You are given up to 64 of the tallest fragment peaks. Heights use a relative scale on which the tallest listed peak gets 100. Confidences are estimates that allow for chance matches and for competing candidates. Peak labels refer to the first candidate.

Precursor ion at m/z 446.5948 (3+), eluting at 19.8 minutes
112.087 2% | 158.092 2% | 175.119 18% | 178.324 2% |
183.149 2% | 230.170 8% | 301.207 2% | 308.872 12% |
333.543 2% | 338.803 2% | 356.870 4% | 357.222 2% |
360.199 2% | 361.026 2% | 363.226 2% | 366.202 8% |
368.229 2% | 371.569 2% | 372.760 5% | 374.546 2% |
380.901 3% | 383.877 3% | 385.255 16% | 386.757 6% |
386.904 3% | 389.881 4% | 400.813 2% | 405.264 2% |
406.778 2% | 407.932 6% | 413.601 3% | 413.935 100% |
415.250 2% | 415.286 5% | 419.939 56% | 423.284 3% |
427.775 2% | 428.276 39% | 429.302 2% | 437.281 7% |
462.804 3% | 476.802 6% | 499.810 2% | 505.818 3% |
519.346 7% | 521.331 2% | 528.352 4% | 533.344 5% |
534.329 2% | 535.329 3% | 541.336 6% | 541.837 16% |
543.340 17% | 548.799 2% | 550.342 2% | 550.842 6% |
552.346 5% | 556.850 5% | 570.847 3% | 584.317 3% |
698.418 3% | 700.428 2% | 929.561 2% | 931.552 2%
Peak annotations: [(112.087, "imm. R-NH3"), (158.092, "y1-NH3"), (175.119, "y1"), (230.170, "tag ion"), (301.207, "b1"), (368.229, "y3-NH3"), (385.255, "y3"), (386.757, "b3²⁺"), (413.935, "prec-H3PO4³⁺"), (415.250, "b2"), (428.276, "b4-H3PO4²⁺"), (476.802, "b5-H3PO4²⁺"), (533.344, "b6-H3PO4²⁺")]
Ranked matches:
1. (tmt)-ANK(tmt)T(ph)PIR (confidence 50%)
2. (tmt)-ANK(tmt)T(ph)PLR (confidence 50%)

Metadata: The specimen is from Mus musculus. Sample conditions: strain: C57BL/6J; material: quadriceps muscle; extract: TiO2 phosphopeptide enrichment (acetyl-lysine flow-through); sex: female; mixed groups: young, aged, aged + Corylin, pooled reference. The proteins had been digested by trypsin. The data come from Orbitrap Fusion Lumos.